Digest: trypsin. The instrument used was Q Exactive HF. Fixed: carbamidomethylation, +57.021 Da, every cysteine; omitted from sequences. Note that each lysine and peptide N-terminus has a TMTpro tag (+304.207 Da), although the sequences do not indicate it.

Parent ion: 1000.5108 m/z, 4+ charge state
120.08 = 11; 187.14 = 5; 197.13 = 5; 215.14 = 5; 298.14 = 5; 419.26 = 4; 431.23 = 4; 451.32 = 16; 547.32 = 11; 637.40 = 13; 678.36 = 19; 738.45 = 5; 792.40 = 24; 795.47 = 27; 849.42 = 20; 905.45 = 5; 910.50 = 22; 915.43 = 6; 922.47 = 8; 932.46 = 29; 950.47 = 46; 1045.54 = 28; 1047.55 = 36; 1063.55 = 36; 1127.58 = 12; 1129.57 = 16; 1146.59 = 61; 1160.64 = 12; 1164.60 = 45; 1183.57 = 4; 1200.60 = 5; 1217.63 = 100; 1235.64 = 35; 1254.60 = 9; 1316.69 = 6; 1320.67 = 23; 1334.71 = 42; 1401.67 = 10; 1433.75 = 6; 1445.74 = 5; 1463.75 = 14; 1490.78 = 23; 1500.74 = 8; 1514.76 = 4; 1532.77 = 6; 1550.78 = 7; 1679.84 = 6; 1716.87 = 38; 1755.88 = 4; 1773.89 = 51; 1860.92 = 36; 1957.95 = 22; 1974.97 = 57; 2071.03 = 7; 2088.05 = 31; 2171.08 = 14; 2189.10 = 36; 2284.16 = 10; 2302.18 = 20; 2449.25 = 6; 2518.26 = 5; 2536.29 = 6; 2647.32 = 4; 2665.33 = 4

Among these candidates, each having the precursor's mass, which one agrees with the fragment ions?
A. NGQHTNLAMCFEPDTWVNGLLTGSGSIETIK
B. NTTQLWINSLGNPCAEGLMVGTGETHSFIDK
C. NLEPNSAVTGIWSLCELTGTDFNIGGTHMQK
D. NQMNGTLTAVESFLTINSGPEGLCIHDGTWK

D. Number of matched b and y ions: 2 for A, 3 for B, 3 for C and 32 for D.

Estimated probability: 0.99
Assignments:
imm F: 120.08
int(TL-CO): 187.14
int(TL-H2O): 197.13
int(TL): 215.14
b1: 419.26
y1: 451.32
b2: 547.32
y2: 637.40
b3: 678.36
y3: 738.45
b4: 792.40
y4: 795.47
b5: 849.42
y5: 910.50
a6: 922.47
b6-H2O: 932.46
b6: 950.47
b7-H2O: 1045.54
y6: 1047.55
b7: 1063.55
b8-H2O: 1146.59
y7: 1160.64
b8: 1164.60
b9-H2O: 1217.63
b9: 1235.64
b10-H2O: 1316.69
y8: 1320.67
b10: 1334.71
y9: 1433.75
b11-H2O: 1445.74
b11: 1463.75
y10: 1490.78
b12-H2O: 1532.77
b12: 1550.78
b13-H2O: 1679.84
y12: 1716.87
y13-H2O: 1755.88
y13: 1773.89
y14: 1860.92
y15-NH3: 1957.95
y15: 1974.97
y16-NH3: 2071.03
y16: 2088.05
y17-H2O: 2171.08
y17: 2189.10
y18-H2O: 2284.16
y18: 2302.18
y19: 2449.25
y20-H2O: 2518.26
y20: 2536.29
y21-H2O: 2647.32
y21: 2665.33